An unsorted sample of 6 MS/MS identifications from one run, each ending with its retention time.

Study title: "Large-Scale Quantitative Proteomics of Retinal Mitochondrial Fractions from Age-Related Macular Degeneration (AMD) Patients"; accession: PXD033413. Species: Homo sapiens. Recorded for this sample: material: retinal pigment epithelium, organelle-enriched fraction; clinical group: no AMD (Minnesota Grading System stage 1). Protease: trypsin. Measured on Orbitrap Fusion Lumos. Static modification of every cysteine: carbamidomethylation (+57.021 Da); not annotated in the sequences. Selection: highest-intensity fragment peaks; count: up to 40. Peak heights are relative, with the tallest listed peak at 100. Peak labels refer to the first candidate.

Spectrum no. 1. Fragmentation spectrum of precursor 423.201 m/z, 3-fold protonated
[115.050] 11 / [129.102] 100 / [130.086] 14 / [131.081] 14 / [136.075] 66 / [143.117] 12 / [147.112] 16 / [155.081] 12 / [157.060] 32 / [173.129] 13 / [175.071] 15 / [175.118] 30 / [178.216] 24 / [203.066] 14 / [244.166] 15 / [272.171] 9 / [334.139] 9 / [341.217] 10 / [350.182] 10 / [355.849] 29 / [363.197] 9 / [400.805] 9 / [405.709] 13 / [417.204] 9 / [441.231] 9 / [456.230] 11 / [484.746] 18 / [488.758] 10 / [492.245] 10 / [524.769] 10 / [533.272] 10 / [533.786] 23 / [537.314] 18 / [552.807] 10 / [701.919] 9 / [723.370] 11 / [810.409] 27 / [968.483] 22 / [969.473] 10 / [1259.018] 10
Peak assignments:
136.075: imm. Y
175.071: a2
175.118: y1
203.066: b2
355.849: y10^3
405.709: y7^2
417.204: prec-18^3
456.230: y8^2
484.746: y9^2
492.245: internal EAYK
533.272: y10^2
537.314: y4
723.370: y6
810.409: y7
968.483: y9
Top hit: SDPGTSGEAYKR - 0.99
Recorded at 20.3 min

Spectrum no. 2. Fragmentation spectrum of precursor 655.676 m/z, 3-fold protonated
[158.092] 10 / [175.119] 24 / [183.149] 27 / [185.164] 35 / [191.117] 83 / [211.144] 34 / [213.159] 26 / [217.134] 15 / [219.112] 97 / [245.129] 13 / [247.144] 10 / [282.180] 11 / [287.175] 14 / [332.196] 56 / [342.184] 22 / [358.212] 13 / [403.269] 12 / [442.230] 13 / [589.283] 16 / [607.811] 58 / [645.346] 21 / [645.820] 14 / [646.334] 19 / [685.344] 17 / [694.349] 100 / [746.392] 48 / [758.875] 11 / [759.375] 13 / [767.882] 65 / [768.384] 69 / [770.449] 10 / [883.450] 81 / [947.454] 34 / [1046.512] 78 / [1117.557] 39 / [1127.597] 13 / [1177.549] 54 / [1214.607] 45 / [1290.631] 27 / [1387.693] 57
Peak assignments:
158.092: y1-17
175.119: y1
183.149: internal PL-28
185.164: internal LV-28
191.117: a2
211.144: internal PL
213.159: internal LV
217.134: internal FP-28
219.112: b2
245.129: internal FP
247.144: internal VF
332.196: b3
342.184: internal PLM
358.212: internal FPL
442.230: y7^2
589.283: y9^2
645.346: y5
645.820: y10^2
685.344: y11-18^2
694.349: y11^2
746.392: y6
758.875: y12-18^2
759.375: y12-17^2
767.882: y12^2
768.384: y12^2 13C
770.449: b7-18
883.450: y7
1046.512: y8
1177.549: y9
1290.631: y10
1387.693: y11
Top hit: FALVFPLMYHTWNGIR - 0.99
Recorded at 139.8 min

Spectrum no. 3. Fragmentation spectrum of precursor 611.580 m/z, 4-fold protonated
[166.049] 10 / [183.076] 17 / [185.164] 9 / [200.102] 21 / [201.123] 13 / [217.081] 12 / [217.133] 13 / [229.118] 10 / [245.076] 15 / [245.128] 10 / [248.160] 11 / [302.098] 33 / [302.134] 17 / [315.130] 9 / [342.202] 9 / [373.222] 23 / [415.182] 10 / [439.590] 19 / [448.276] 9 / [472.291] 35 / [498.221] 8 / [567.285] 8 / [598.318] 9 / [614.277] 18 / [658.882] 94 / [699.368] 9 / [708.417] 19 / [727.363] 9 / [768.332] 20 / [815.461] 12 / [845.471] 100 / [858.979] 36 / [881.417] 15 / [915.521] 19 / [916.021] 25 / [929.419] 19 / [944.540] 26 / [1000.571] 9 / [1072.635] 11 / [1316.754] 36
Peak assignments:
183.076: b2-17
200.102: b2
201.123: internal LS
217.081: internal DT
217.133: internal PF-28
245.076: internal DE
245.128: internal PF
248.160: y2
302.098: internal DEG
302.134: internal SDV
315.130: b3
373.222: internal PFK
415.182: internal DEGL
439.590: y12^3
448.276: y4
472.291: internal VPFK
598.318: internal PGKDTV
614.277: b6
658.882: y12^2
699.368: a7
708.417: y13^2
727.363: b7
815.461: y15^2
845.471: y8
858.979: y16^2
915.521: y17^2
916.021: y17^2 13C
929.419: b9
944.540: y9
1000.571: y19^2
1072.635: y10
1316.754: y12
Top hit: AQDEGLLSDVVPFKVPGKDTVTK - 0.99
Recorded at 99.2 min

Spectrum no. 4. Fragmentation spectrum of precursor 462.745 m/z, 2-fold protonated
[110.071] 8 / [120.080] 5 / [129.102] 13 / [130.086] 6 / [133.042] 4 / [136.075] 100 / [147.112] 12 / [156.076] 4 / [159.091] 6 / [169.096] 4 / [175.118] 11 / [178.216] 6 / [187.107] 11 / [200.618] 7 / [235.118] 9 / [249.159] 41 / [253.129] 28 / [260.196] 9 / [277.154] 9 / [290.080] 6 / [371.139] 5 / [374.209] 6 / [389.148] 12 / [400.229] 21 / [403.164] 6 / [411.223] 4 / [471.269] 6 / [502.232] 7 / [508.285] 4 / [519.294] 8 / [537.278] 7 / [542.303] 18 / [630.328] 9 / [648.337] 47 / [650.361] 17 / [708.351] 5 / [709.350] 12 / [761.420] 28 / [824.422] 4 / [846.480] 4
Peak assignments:
129.102: y1-18
130.086: y1-17
133.042: imm. C(cam)
136.075: imm. Y
147.112: y1
249.159: a2
260.196: y2
277.154: b2
290.080: internal EC
371.139: internal ECV-18
389.148: internal ECV
403.164: internal LEC
502.232: internal LECV
519.294: y4
630.328: y5-18
648.337: y5
761.420: y6
Top hit: YLECVIK - 0.99
Looks chimeric with: SALGHALPVAAPGAR (3+), giving y1 175.118, y4 400.229, y5 471.269, b6 537.278, y6 542.303, b7 650.361, b9 846.480
Recorded at 46.9 min

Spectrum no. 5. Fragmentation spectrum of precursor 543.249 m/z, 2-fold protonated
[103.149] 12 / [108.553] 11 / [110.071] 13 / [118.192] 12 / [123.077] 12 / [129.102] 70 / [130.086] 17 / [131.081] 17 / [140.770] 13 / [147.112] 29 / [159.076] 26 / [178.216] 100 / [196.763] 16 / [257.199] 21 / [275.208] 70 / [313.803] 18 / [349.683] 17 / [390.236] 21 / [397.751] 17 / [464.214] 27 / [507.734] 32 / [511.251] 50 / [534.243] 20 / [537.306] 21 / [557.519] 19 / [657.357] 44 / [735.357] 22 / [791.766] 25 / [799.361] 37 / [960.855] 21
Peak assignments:
129.102: y1-18
130.086: y1-17
131.081: a2
147.112: y1
159.076: b2
275.208: y2
390.236: y3
464.214: y7^2
507.734: y8^2
511.251: prec-64^2
534.243: prec-18^2
537.306: y4
799.361: y6
Top hit: ASQDM(+15.99)FDKK - 0.99
Recorded at 20.6 min

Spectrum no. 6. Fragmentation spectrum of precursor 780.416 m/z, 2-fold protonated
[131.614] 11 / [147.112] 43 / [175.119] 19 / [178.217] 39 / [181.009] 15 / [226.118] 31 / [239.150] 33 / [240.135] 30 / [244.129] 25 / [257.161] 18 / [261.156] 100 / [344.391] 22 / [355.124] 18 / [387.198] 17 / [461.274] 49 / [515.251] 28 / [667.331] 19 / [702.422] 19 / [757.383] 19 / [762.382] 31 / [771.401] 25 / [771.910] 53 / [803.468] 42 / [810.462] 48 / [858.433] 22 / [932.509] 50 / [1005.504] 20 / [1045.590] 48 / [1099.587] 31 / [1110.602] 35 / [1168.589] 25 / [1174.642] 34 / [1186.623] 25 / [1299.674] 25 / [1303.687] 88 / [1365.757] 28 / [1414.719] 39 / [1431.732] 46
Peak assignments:
147.112: y1
239.150: b2-18
240.135: b2-17
244.129: y2-17
257.161: b2
261.156: y2
461.274: y4
515.251: b4
702.422: y6
757.383: b6
771.401: prec-18^2
771.910: prec-17^2
803.468: y7
858.433: b7
932.509: y8
1045.590: y9
1168.589: b10-18
1174.642: y10
1299.674: b11
1303.687: y11
1414.719: y12-17
1431.732: y12
Top hit: KQEELETLQSINK - 0.99
Recorded at 39.7 min